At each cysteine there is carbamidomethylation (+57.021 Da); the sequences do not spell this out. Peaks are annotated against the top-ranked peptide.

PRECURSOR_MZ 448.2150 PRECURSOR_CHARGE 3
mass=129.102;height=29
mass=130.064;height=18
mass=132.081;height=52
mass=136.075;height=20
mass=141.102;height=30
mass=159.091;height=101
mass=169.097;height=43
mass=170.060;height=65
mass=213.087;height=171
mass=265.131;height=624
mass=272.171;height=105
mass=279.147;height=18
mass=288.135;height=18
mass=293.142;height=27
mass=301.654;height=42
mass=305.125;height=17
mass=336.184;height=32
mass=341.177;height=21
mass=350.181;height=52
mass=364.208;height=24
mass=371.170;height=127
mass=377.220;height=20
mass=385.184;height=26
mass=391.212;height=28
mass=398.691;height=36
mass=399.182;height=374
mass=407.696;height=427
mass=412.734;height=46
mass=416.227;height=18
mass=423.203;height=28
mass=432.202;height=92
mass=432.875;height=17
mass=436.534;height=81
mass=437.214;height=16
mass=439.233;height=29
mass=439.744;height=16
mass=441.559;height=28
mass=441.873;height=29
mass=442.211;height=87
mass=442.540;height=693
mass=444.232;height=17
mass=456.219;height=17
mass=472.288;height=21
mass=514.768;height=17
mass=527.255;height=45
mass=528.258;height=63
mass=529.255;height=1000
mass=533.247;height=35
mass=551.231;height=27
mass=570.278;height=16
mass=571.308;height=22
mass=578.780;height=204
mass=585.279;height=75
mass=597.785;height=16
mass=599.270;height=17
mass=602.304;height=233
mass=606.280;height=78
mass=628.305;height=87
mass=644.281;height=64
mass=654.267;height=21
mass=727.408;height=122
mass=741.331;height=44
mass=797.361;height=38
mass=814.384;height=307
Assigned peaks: 272.171: y2 +PR; 432.202: y3 +C; 529.255: y4 +P; 265.131: y4++; 644.281: y5 +D; 741.331: y6 +P; 371.170: y6++; 528.258: y9++ +RAS; 578.780: y10++ +T; 288.135: b2 +WT; 444.232: b3 +R; 602.304: b5 +AS; 301.654: b5++; 350.181: b6++ +P; 814.384: b7 +D; 407.696: b7++; 456.219: b8++ +P; 585.279: b5-NH3; 293.142: b5-NH3++; 341.177: b6-H2O++; 797.361: b7-NH3; 398.691: b7-H2O++; 399.182: b7-NH3++; 442.211: parent-H2O+++; 442.540: parent-NH3+++; 213.087: internal-PD; 416.227: internal-TRAS; 159.091: imm. W
Peptide candidates: {"WTRASPDPCPR": "high"}
Modified residues: only the fixed ones
Chemical formula: C57H87N19O17S
Calculated monoisotopic mass: 1341.6248 Da
Error: -1.2 ppm
Intensity explained: 80%
Backbone bonds with an ion: 8 of 10
Residues whose order the peaks leave open: A4-S5, P10-R11

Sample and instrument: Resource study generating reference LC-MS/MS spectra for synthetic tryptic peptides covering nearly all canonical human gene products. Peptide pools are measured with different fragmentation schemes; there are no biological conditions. For these spectra the fragmentation method was HCD. Material: synthetic peptides.